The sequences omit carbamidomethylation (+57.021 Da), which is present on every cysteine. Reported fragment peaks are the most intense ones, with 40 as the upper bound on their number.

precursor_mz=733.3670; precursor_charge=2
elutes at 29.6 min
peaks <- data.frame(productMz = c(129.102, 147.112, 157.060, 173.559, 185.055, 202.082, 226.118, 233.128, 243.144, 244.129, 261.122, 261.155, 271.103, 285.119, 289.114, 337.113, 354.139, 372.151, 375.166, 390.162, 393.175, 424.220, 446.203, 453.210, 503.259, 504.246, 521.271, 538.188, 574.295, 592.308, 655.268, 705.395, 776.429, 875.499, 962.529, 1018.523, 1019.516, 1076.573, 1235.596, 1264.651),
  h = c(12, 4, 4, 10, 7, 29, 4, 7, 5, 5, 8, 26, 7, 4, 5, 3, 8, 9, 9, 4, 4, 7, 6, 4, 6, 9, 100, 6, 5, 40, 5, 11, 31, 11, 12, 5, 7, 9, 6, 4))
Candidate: SNSTNSVAIAPYNK (confidence 99%)
PTMs: none; Chemical formula: C62H100N18O23; Calculated monoisotopic mass: 1464.7209 Da; Share of listed intensity explained: 82%; Bonds covered: 12 of 13; Observed mass: 1464.719 Da; Residues whose order the peaks leave open: S1-N2
Peaks accounted for: y1-H2O 129.10, y1 147.11, b2-NH3 185.06, b2 202.08, y2-H2O 243.14, y2-NH3 244.13, a3 261.12, y2 261.16, b3-H2O 271.10, b3 289.11, b4-H2O 372.15, internal PYN 375.17, b4 390.16, y3 424.22, internal APYN 446.20, y4-H2O 503.26, y4-NH3 504.25, y4 521.27, y5 592.31, y6 705.40, y7 776.43, y8 875.50, y9 962.53, y10 1076.57, y12 1264.65

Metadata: Proteolysis: trypsin. Instrument of acquisition: Orbitrap Fusion.